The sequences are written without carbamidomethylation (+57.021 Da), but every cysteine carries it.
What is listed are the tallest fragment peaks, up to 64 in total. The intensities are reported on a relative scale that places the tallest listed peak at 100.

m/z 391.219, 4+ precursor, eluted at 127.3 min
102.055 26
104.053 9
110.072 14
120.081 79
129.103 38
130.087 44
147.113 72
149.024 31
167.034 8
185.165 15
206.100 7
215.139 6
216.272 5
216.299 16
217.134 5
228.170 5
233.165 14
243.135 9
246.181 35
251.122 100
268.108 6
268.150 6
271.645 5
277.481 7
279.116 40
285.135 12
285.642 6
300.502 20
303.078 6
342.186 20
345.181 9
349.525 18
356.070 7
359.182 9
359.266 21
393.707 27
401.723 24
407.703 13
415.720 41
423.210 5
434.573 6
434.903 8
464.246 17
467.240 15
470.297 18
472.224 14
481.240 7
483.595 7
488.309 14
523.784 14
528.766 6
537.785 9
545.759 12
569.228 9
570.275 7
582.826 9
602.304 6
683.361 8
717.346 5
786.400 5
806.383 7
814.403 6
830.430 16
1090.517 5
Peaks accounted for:
y(1) 147.113
y(2) 246.181
y(3) 359.266
y(4) 488.309
y(9)(2+) 582.826
y(10)(3+) 434.573
y(11)(3+) 483.595
b(5) 683.361
b(5)(2+) 342.186
b(6) 830.430
b(6)(2+) 415.720
b(6)(3+) 277.481
b(7)(2+) 464.246
b(8)(2+) 537.785
b(9)(2+) 602.304
y(1)-H2O 129.103
y(1)-NH3 130.087
y(2)-H2O 228.170
y(4)-H2O 470.297
a(2) 233.165
int. EL-CO 215.139
int. EL 243.135
int. FH 285.135
int. HER 423.210
int. FHER 570.275
imm E 102.055
imm H 110.072
imm F 120.081
Top hit: IFHERFPFELVK
Posterior probability: 50%
Competing matches: IFHERFPFEIVK (50%)

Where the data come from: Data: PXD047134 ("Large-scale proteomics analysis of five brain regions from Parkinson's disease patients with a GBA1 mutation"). Source organism: Homo sapiens. Recorded for this sample: material: brain tissue; clinical group: idiopathic Parkinson's disease. Enzyme: trypsin. Setup: Q Exactive HF, HCD.